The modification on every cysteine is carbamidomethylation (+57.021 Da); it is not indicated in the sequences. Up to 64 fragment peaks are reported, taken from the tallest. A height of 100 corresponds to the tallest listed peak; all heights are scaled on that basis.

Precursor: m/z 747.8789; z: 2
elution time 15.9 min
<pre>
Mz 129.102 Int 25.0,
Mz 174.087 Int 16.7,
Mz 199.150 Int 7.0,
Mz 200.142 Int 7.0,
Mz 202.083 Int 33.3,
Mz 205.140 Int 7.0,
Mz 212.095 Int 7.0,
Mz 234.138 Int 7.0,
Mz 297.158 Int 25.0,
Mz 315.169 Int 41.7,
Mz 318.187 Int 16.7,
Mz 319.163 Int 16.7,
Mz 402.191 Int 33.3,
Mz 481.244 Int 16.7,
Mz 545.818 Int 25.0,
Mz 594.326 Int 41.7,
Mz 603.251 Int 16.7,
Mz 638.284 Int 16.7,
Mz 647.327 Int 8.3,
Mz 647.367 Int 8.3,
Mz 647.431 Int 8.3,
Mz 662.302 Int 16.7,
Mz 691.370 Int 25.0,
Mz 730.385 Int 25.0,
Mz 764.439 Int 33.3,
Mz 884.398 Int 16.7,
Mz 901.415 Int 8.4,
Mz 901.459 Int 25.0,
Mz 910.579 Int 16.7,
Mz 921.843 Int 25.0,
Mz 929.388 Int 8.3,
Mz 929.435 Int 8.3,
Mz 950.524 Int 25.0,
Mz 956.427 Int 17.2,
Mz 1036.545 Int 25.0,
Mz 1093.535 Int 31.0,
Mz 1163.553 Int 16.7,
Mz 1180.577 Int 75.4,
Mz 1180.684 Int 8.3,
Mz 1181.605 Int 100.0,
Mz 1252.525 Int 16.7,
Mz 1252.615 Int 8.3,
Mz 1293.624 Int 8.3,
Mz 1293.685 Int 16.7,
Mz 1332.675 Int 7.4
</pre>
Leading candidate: NSISGSNAGILYNGK 99%
PTMs: none
Elemental formula: C63H103N19O23
Precursor mass error: -2.8 ppm
Backbone bonds with an ion: 7 of 14
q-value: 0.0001
Precursor neutral mass: 1493.743 Da
Peak assignments: 481.24 -> y4 | 594.33 -> y5 | 764.44 -> y7 | 1036.55 -> y10 | 1180.58 -> y12 | 1293.69 -> y13 | 202.08 -> b2 | 315.17 -> b3 | 402.19 -> b4 | 129.10 -> y1-18 | 1163.55 -> y12-17 | 297.16 -> b3-18 | 884.40 -> b10-17 | 174.09 -> a2

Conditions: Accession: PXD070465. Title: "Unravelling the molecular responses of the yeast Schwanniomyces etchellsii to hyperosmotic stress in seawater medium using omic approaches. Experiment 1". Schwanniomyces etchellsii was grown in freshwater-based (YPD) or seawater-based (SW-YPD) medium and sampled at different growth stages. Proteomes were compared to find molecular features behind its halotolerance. Protease for the digest: trypsin. The instrument was TripleTOF 6600+.